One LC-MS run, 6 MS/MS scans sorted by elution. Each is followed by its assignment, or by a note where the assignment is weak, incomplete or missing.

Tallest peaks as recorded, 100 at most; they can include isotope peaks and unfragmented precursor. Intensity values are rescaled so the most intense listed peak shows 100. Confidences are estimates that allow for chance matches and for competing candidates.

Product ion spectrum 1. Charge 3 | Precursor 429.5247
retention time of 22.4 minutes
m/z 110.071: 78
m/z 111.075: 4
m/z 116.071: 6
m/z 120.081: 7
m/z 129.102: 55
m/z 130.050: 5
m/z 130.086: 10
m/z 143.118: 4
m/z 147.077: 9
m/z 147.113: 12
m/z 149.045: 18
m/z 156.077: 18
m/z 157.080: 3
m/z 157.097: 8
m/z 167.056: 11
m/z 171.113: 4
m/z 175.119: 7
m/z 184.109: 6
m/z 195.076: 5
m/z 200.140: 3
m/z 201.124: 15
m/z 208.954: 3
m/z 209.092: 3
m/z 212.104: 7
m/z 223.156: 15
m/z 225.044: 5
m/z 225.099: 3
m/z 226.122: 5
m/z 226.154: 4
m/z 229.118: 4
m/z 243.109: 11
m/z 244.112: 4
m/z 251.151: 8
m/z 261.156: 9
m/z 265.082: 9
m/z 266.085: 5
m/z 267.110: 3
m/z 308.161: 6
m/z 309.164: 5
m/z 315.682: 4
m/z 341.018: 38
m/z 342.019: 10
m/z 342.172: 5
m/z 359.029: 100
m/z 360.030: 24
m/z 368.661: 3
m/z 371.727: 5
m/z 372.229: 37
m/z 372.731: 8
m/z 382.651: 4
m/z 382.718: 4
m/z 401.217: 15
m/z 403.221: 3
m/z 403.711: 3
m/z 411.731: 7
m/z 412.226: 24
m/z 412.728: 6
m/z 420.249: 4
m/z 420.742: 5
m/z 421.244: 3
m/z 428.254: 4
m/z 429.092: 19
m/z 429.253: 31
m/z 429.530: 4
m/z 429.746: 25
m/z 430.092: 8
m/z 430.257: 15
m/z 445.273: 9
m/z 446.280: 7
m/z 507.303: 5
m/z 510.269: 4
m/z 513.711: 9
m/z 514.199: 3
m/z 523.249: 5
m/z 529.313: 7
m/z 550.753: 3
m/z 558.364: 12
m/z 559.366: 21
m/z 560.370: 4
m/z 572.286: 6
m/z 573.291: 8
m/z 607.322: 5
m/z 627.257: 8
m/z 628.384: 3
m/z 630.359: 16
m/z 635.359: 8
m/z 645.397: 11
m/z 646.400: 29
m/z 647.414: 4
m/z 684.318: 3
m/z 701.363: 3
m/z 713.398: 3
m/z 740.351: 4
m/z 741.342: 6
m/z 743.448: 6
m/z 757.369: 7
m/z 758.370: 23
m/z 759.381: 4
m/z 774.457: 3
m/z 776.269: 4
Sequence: HIC[Carbamidomethyl]SEHFDNK (0.30) or something else (0.70)
Fragment matches: 110.071 Imm-H, 111.075 Imm-H iso1, 120.081 Imm-F, 129.102 y1-H2O, 130.086 y1-NH3, 147.113 y1, 223.156 a2, 251.151 b2, 261.156 y2, 513.711 b8^2+, 523.249 y4, 627.257 b5

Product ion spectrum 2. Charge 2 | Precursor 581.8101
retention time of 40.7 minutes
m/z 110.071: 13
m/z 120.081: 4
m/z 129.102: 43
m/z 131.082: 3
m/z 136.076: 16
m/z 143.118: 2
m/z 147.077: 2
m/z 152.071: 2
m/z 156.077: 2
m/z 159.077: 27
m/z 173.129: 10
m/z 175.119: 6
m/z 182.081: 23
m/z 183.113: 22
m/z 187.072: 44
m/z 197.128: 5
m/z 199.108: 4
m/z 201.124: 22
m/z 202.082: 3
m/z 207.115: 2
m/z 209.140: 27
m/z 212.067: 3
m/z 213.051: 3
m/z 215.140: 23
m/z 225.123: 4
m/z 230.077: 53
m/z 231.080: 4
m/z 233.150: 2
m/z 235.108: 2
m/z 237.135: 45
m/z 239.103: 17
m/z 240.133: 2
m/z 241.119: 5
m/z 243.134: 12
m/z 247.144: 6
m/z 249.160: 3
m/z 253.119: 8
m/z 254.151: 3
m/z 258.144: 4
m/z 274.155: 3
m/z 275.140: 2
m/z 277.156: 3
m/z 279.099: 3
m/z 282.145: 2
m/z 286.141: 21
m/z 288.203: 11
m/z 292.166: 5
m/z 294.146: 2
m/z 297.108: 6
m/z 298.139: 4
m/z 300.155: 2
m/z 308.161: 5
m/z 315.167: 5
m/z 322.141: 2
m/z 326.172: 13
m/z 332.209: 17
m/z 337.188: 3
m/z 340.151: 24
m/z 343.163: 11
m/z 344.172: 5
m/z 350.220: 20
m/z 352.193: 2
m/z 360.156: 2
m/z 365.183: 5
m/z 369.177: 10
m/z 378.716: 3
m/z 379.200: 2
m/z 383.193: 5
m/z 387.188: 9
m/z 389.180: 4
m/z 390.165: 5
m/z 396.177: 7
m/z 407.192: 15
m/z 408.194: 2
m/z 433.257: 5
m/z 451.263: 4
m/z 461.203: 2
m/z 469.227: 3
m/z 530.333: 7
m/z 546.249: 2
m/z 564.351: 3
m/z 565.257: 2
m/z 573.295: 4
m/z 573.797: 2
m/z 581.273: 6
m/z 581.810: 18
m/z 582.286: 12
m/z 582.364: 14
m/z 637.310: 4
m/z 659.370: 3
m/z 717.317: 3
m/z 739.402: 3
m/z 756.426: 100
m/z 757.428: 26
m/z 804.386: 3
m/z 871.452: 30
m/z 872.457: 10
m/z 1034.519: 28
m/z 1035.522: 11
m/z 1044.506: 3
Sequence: KYDPELELR (0.99)
Fragment matches: 136.076 Imm-Y, 175.119 y1, 274.155 b2-H2O, 275.140 b2-NH3, 288.203 y2, 292.166 b2, 378.716 y6^2+, 379.200 a3, 389.180 b3-H2O, 390.165 b3-NH3, 407.192 b3, 408.194 b3 iso1, 469.227 int(PELE), 530.333 y4, 573.295 prec-NH3^2+, 573.797 prec-NH3^2+ iso1, 581.810 prec^2+, 659.370 y5, 739.402 y6-NH3, 756.426 y6, 757.428 y6 iso1, 871.452 y7, 872.457 y7 iso1, 1034.519 y8, 1035.522 y8 iso1

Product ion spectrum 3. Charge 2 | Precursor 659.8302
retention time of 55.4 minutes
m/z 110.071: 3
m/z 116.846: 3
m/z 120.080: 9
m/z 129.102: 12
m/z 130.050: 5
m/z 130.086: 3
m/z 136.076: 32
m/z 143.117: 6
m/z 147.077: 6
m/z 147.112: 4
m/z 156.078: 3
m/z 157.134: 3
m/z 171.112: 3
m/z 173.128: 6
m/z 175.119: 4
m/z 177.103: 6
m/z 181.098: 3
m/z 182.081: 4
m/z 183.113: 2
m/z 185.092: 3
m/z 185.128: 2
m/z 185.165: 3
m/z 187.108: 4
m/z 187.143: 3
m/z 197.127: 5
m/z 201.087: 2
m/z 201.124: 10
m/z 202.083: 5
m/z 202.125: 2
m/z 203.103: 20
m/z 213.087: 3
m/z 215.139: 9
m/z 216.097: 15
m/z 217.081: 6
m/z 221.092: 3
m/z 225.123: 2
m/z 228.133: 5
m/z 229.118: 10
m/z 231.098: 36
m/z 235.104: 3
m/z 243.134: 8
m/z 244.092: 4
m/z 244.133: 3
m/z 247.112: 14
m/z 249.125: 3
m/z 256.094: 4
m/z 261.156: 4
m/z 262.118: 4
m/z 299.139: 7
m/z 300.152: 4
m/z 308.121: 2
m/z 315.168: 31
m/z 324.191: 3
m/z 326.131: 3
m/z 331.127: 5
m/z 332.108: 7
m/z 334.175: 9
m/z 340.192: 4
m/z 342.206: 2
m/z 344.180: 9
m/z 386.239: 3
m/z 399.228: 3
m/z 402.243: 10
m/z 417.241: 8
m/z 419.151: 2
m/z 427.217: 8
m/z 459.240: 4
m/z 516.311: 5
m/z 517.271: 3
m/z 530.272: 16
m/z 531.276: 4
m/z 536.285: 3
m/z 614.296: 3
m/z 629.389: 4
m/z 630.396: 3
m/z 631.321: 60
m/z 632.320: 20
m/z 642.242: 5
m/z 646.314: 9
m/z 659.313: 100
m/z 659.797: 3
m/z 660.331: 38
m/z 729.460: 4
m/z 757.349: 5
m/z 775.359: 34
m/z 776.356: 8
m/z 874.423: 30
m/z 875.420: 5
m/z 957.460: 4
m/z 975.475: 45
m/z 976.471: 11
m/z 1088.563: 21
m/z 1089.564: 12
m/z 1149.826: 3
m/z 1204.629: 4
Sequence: TELTVEEDGGLR (0.99)
Fragment matches: 175.119 y1, 203.103 a2, 213.087 b2-H2O, 228.133 int(GGL), 231.098 b2, 344.180 b3, 402.243 y4, 427.217 b4-H2O, 517.271 y5, 646.314 y6, 757.349 y7-H2O, 775.359 y7, 776.356 y7 iso1, 874.423 y8, 875.420 y8 iso1, 957.460 y9-H2O, 975.475 y9, 976.471 y9 iso1, 1088.563 y10, 1089.564 y10 iso1

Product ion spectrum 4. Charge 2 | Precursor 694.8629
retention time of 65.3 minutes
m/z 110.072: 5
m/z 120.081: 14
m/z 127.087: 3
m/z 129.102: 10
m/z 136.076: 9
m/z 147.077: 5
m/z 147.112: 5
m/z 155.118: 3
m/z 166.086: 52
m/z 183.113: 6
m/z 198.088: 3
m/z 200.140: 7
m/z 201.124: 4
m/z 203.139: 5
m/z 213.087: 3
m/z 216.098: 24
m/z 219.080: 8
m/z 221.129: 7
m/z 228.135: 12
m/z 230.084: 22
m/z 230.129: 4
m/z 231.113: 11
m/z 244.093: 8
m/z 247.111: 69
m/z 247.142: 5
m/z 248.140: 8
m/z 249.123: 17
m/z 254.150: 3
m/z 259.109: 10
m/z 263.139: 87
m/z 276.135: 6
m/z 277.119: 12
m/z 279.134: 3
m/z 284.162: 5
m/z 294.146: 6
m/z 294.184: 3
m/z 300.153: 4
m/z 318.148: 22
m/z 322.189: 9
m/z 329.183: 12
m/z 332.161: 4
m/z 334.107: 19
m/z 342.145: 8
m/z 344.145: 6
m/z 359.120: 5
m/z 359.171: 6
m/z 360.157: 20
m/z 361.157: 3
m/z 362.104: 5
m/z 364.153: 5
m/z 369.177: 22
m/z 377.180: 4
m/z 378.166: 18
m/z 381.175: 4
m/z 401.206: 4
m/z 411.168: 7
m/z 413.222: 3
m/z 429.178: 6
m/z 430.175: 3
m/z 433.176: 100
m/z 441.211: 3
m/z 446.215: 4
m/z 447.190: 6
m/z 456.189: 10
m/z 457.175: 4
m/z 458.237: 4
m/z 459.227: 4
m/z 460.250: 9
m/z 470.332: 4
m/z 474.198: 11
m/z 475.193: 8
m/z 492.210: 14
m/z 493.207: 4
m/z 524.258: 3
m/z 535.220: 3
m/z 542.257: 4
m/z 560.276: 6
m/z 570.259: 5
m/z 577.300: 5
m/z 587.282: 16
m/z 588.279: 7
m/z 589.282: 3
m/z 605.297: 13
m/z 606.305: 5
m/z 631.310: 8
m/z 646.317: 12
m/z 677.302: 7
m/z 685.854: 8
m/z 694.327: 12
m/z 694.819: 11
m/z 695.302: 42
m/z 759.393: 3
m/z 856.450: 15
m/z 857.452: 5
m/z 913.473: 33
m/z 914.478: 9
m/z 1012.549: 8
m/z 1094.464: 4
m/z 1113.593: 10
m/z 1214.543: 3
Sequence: QFTVGPLGEGGAQK (0.98)
Fragment matches: 120.081 Imm-F, 129.102 y1-H2O, 147.112 y1, 248.140 a2, 259.109 b2-NH3, 276.135 b2, 329.183 y3-NH3, 359.171 b3-H2O, 360.157 b3-NH3, 361.157 b3-NH3 iso1, 377.180 b3, 458.237 b4-H2O, 459.227 b4-NH3, 460.250 y5, 646.317 y7, 685.854 prec-H2O^2+, 759.393 y8, 856.450 y9, 857.452 y9 iso1, 913.473 y10, 914.478 y10 iso1, 1012.549 y11, 1113.593 y12

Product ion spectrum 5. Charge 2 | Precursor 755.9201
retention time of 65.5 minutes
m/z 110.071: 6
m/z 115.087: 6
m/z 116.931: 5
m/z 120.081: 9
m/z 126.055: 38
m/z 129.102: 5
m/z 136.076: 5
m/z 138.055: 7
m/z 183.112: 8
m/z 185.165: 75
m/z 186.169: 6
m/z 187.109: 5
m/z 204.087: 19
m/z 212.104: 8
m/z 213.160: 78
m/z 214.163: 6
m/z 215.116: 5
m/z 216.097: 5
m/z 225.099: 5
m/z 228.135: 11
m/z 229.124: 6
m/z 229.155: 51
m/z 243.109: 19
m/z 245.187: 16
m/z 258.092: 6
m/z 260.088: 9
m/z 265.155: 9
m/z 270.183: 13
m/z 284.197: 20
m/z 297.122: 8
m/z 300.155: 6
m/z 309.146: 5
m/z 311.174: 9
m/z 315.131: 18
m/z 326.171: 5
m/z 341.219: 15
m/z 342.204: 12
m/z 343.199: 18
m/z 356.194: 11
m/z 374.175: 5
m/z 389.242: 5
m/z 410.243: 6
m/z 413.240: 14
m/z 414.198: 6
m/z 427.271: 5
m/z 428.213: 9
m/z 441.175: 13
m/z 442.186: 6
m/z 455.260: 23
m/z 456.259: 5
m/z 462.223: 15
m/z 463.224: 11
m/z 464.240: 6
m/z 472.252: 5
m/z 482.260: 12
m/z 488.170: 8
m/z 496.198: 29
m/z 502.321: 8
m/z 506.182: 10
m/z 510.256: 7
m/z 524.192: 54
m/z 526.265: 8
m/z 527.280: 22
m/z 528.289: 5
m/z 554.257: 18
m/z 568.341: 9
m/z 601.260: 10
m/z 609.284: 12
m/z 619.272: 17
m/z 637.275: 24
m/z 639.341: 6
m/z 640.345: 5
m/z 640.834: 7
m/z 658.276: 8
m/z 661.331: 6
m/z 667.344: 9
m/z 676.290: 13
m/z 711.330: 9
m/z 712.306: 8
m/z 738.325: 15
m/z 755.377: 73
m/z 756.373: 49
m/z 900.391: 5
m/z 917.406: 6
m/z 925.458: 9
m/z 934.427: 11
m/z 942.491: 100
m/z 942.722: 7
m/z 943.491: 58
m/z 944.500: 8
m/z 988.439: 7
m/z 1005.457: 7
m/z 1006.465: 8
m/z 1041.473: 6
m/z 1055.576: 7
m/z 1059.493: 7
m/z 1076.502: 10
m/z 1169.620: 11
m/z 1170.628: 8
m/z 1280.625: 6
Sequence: IVQNIPNNDLIEK at M+1 (0.99)
Fragment matches: 129.102 y1-H2O, 185.165 a2, 186.169 a2 iso1, 213.160 b2, 214.163 b2 iso1, 341.219 b3, 342.204 int(DLI), 356.194 int(QNI), 389.242 y3, 427.271 a4, 441.175 int(PNND), 455.260 b4, 456.259 b4 iso1, 502.321 y4, 554.257 int(PNNDL), 568.341 b5, 640.834 y11-NH3^2+, 667.344 int(PNNDLI), 925.458 y8-NH3, 942.491 y8, 943.491 y8 iso1, 944.500 y8 iso2, 1055.576 y9, 1169.620 y10, 1170.628 y10 iso1

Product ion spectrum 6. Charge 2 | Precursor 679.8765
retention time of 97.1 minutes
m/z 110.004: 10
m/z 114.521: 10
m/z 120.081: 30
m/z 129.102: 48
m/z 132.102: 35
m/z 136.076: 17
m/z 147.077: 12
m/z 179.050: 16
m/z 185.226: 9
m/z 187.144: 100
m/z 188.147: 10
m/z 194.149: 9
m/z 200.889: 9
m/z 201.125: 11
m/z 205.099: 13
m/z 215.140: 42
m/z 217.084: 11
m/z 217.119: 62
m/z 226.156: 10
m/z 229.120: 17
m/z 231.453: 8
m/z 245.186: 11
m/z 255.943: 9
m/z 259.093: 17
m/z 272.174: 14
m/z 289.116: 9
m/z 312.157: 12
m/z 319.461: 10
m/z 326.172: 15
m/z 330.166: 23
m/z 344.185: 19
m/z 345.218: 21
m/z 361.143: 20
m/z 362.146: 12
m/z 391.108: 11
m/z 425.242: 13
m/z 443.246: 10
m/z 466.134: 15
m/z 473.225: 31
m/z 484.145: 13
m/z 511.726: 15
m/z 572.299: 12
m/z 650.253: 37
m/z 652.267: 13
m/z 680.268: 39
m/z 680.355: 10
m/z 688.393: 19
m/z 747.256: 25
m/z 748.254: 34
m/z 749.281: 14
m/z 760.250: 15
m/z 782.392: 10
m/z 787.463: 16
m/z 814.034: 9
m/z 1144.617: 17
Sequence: TLEEVVETIKPT (0.99)
Fragment matches: 187.144 a2, 188.147 a2 iso1, 215.140 b2, 217.119 y2, 312.157 int(VET-H2O), 326.172 b3-H2O, 330.166 int(VET), 344.185 b3, 345.218 y3, 473.225 b4, 572.299 b5, 688.393 y6, 782.392 b7-H2O, 787.463 y7, 1144.617 y10

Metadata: Organism(s): Danio rerio. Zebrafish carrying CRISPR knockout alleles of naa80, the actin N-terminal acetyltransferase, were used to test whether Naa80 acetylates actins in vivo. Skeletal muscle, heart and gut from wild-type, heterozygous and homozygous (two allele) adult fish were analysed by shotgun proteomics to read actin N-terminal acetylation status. Sample details: material: gut; genotype: wild type. Peptides were generated by digestion with trypsin. MS instrument: Orbitrap Exploris 480 | fragmentation: HCD.